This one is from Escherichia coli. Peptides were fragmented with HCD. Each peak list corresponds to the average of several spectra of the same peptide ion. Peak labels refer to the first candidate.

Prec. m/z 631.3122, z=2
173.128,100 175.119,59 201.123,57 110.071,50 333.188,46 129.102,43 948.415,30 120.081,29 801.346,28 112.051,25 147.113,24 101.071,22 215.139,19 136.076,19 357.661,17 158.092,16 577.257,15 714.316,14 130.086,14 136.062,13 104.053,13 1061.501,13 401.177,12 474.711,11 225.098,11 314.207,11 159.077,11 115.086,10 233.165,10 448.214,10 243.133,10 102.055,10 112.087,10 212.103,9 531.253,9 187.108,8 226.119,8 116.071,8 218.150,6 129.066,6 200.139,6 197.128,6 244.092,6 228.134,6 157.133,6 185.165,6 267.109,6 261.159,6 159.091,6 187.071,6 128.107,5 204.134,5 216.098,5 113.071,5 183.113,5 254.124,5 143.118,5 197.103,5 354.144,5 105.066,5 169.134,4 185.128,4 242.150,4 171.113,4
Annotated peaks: y_1 175.12, y_3 333.19, y_4 448.21, y_5 577.26, y_6 714.32, y_6 2+ 357.66, y_7 801.35, y_7 2+ 401.18, y_8 948.42, y_8 2+ 474.71, y_9 1061.50, y_9 2+ 531.25, b_2 201.12, b_3 314.21, y_1-NH3 158.09, b_2-H2O 183.11, a_2 173.13, internal GT 159.08, internal SH-CO 197.10, internal SH 225.10, internal IF-CO 233.17, internal IF 261.16, internal HE 267.11, internal SHE 354.14, imm E 102.06, imm H 110.07, imm R-NH3 112.09, imm F 120.08
Best match: SIIFSHEDGTR
Posterior probability: 99%
Bonds covered: 8 of 10
Protein: Lactose operon repressor (lacI, P03023)
Position in protein: 158-168
Taxon: Escherichia coli